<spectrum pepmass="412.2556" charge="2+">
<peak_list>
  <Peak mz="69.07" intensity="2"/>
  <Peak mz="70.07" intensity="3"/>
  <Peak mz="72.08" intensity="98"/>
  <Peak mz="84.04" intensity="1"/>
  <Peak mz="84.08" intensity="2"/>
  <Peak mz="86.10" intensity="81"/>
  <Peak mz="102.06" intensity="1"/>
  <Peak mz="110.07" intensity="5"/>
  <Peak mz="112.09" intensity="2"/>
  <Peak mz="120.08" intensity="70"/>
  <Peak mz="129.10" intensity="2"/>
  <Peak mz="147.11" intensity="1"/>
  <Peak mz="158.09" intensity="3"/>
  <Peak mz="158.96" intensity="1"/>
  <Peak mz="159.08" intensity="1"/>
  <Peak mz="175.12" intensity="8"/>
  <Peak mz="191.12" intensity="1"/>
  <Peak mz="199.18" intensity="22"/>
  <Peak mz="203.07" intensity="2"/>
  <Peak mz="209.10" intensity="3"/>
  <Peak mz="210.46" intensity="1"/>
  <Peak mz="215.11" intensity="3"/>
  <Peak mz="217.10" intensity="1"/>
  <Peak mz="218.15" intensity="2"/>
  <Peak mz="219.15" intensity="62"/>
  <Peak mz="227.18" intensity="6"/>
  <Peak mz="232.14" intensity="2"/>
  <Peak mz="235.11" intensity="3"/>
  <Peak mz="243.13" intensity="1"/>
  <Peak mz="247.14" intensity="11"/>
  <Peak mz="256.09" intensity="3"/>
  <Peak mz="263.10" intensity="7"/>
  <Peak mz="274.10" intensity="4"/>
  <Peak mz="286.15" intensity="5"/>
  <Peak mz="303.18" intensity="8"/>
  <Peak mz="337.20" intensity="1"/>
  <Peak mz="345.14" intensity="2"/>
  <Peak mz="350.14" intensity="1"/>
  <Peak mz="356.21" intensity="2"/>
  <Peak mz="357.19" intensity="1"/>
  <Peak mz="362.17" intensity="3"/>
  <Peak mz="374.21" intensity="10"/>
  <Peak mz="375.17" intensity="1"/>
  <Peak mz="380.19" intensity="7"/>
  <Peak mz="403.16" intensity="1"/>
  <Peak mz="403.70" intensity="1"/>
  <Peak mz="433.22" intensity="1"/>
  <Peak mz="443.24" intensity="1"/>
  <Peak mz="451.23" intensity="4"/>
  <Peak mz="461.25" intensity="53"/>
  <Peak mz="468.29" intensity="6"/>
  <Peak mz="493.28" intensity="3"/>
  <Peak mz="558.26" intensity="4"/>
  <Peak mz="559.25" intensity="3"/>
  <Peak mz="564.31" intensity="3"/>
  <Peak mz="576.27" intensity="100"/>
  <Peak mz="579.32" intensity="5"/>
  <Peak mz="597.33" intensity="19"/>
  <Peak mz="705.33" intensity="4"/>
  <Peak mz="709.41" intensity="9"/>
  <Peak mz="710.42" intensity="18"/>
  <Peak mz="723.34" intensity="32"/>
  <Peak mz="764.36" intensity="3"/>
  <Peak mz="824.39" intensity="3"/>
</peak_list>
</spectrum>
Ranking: {"ILEIHAK": 0.98}
Modifications: none; Monoisotopic mass: 822.4963 Da; Error: +0.4 ppm; Share of listed intensity explained: 26%; Cleavages seen: 5 of 6; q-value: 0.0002; Protein: AAA family ATPase, CDC48 subfamily protein (cdc48-6, A0A060HU21); Protein's organism: Nitrososphaera viennensis; Precursor neutral mass: 822.497 Da; Order not shown by the fragments: I4-H5
Fragment ions:
147.11	y1
218.15	y2
468.29	y4
597.33	y5
710.42	y6
227.18	b2
356.21	b3
129.10	y1-H2O
337.20	y3-H2O
579.32	y5-H2O
199.18	a2
380.19	internal-EIH
451.23	internal-EIHA
493.28	internal-LEIH
84.04	immonium E-H2O
84.08	immonium K-NH3
86.10	immonium L/I
102.06	immonium E
110.07	immonium H

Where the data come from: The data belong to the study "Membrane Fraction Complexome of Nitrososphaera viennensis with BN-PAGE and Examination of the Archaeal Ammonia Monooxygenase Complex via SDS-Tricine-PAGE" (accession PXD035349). Organism of origin: Nitrososphaera viennensis EN76. Sample conditions: strain: EN76; material: membrane fraction; medium: freshwater medium with ammonium chloride and pyruvate; setting: continuous bioreactor culture; extract: n-dodecyl-beta-D-maltoside solubilised membrane proteins, gel bands. Digest: trypsin. The instrument used was Q Exactive HF. Fragment m/z values are singly charged equivalents where a charge could be assigned, and as recorded otherwise.